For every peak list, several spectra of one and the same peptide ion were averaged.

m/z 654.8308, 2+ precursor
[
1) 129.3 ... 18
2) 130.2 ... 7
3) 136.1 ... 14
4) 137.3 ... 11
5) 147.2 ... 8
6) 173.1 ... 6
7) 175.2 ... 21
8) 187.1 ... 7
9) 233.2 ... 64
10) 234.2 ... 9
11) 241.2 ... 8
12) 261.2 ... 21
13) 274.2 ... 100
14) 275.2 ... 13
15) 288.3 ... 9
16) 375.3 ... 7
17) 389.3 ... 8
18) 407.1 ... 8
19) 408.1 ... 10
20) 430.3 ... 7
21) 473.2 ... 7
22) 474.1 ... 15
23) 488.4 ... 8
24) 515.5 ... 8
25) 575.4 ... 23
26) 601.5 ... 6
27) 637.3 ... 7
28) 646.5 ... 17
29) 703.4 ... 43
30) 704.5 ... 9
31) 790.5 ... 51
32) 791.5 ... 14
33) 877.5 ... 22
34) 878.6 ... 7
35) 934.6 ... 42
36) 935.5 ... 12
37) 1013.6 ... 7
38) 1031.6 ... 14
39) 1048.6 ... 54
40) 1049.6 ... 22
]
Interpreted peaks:
175.2 y1
233.2 a2
261.2 b2
274.2 y2
375.3 b3
389.3 y3
430.3 y9-H2O^2
488.4 y4
575.4 y5
646.5 y6
703.4 y7
704.5 y7 iso1
790.5 y8
791.5 y8 iso1
877.5 y9
878.6 y9 iso1
934.6 y10
935.5 y10 iso1
1031.6 y11-NH3
1048.6 y11
1049.6 y11 iso1
Proposed peptide: FLNGSSGASVDVR
Probability: 0.99
Cleavages seen: 11 of 12
Source protein: Trimethyltridecatetraene synthase (CYP92C6, A0A1D6F9Y9)
Residues: 436-448
Order taken from the database: F1-L2

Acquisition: Sample source (organism): Zea mays. Precursors were fragmented using HCD. Fragment masses are of low resolution, good to about 0.5 m/z.